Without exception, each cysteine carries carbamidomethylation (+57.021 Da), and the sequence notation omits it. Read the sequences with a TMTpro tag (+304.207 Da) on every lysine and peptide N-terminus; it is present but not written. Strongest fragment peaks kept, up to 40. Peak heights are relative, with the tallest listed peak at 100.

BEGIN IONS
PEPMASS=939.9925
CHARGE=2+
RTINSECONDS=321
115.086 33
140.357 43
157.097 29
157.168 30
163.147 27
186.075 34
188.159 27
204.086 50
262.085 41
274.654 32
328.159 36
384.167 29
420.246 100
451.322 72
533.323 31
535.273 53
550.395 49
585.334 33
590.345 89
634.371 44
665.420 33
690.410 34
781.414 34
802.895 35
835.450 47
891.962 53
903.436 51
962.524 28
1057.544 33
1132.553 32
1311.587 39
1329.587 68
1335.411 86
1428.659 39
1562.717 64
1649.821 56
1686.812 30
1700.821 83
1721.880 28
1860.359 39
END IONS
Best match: DLTQECYDVK, probability 99%
Formula: C69[13C]14H133N15[15N]4O27S; Calculated monoisotopic mass: 1877.9690 Da; Explained intensity: 26%; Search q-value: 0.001; Protein match: Scavenger receptor class A member 3 (SCARA3, Q6AZY7); Location: 208-217; Organism: Homo sapiens; Residues the ladder does not order: Q4-Y7
Assigned peaks: 420.246 (b1); 451.322 (y1); 1329.587 (b8); 550.395 (y2); 634.371 (b3); 1311.587 (b8-H2O); 1428.659 (b9); 665.420 (y3); 533.323 (b2)

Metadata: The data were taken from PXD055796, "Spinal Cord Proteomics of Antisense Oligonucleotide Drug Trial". The origin of the sample is Homo sapiens. Experimental condition: run type: fraction series; material: spinal cord tissue; extract: high-pH reversed-phase peptide fraction; fraction: 56. Enzyme used for proteolysis: trypsin. Note that the data were acquired on Orbitrap Astral with HCD fragmentation.